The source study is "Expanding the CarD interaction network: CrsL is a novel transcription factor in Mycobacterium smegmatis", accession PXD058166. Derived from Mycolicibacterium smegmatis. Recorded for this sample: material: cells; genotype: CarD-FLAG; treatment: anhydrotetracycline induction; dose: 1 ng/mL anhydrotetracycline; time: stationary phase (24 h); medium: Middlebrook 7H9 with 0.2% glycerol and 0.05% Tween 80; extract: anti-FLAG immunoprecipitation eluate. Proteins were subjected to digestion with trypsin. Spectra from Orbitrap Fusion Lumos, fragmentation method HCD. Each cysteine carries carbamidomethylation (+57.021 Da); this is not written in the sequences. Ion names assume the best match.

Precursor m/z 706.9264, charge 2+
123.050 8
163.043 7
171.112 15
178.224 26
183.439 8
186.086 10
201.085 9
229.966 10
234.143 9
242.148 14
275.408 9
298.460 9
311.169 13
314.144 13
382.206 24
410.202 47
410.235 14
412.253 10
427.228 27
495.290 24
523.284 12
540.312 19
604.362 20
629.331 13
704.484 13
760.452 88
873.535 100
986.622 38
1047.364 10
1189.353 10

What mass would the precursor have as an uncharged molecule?
M = (m/z − 1.00728) × 2 = 1411.838 Da.

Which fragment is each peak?
171.112 -> b2, 186.086 -> AN internal, 234.143 -> y2, 242.148 -> b3, 314.144 -> GANA internal, 410.202 -> b5-NH3, 412.253 -> NAIL internal, 427.228 -> b5, 523.284 -> b6-NH3, 540.312 -> b6, 604.362 -> y6, 760.452 -> y8, 873.535 -> y9, 986.622 -> y10

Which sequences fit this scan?
#1 LGANAILGVSLAVSK, 0.99

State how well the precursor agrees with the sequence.
The calculated m/z comes out at 706.9272, for an error of -1.1 ppm.

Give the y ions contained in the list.
y2, y6, y8, y9 and y10.

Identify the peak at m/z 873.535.
The peak at m/z 873.535 is assigned to y9, which represents the last 9 residues (LGVSLAVSK), charge 1+.